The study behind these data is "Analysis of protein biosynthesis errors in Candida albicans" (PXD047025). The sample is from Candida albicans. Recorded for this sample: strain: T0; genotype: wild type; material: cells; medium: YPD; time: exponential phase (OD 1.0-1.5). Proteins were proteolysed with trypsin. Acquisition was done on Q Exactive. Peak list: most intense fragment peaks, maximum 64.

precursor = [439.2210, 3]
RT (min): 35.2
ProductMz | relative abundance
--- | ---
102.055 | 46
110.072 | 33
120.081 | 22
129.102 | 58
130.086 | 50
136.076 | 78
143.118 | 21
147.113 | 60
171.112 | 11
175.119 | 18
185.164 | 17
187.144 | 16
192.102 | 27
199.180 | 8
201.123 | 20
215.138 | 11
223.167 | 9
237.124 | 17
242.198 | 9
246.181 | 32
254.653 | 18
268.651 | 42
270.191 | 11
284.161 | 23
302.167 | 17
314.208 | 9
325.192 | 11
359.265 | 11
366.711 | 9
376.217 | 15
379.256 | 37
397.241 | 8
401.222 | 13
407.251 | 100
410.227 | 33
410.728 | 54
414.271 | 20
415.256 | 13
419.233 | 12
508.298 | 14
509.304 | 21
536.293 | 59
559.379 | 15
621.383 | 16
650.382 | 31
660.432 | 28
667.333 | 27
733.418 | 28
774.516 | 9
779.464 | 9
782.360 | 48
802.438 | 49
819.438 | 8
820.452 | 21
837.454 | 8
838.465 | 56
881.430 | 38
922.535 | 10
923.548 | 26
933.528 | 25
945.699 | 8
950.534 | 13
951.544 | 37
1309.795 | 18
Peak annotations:
- 175.119: y1 +R
- 667.333: y4 +C[+57.0215]FK[+57.0215]
- 782.360: y5 +D
- 881.430: y6 +V
- 237.124: a2
- 120.081: immonium F
- 136.076: immonium Y
Interpretation: YTGIVDC[+57.0215]FK[+57.0215]R
Match confidence: long shot, 35%